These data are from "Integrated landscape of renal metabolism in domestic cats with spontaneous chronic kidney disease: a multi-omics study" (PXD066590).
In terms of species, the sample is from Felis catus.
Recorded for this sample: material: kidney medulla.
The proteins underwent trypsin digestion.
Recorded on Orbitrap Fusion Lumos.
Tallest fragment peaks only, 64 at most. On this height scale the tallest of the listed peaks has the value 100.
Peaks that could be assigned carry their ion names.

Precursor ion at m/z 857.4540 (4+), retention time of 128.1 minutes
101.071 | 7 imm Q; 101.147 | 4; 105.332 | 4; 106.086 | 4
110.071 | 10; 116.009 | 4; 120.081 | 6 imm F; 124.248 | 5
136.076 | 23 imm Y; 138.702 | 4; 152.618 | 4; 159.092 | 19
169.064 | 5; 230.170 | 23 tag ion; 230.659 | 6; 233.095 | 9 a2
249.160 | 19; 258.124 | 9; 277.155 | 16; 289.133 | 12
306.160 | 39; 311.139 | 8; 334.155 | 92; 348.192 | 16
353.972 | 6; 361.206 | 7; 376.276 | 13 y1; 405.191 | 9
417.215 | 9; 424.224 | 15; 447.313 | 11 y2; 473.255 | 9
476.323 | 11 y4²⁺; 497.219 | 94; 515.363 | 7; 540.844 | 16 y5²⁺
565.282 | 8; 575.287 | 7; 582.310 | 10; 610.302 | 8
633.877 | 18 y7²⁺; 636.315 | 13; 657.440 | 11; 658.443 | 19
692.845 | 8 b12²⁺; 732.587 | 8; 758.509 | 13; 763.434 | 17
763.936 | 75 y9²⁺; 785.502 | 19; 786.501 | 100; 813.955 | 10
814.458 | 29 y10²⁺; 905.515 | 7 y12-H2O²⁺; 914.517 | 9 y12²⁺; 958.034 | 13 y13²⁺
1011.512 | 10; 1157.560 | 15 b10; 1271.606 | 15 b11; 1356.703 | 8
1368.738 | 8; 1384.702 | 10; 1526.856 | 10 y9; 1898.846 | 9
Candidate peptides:
1) MEAVLRENVDNLQSSLTPYADEFK[+229.1629]AK[+229.1629] | 90%
Formula: C145[13C]8H246N36[15N]2O48S | Intensity explained: 31% | Bond coverage: 12 of 25 | Precursor neutral mass: 3425.787 Da